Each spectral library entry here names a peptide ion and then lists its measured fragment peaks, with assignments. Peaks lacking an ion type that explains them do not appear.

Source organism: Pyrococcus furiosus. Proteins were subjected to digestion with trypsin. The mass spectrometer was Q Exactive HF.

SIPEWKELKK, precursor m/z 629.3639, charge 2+
- 129.102(470) <y1-18>
- 130.086(128) <y1-17>
- 147.113(234) <y1>
- 173.128(999) <a2>
- 199.107(211) <int(PE-28)>
- 201.123(48) <b2>
- 227.102(313) <int(PE)>
- 315.181(57) <int(WK)>
- 388.292(23) <y3>
- 413.183(60) <int(PEW)>
- 471.773(47) <y7-18^2+>
- 520.304(61) <y8-18^2+>
- 529.306(507) <y8^2+>
- 645.423(39) <y5>
- 670.315(63) <int(PEWKE)>
- 783.403(94) <int(PEWKEL)>
- 831.508(196) <y6>
- 960.548(60) <y7>
- 1057.603(235) <y8>
Assignment confidence: 99%

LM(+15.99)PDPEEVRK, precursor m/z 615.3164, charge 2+
- 112.087(19) <R-17 immonium>
- 129.103(175) <y1-18>
- 130.086(32) <y1-17>
- 147.113(42) <y1>
- 197.130(33) <b2-64>
- 261.128(226) <b2>
- 379.214(184) <y6^2+>
- 402.284(77) <y3>
- 485.254(54) <y8^2+>
- 531.325(32) <y4>
- 611.314(31) <int(PEEVR)>
- 740.398(25) <y6-17>
- 757.421(999) <y6>
- 969.499(504) <y8>
Assignment confidence: 99%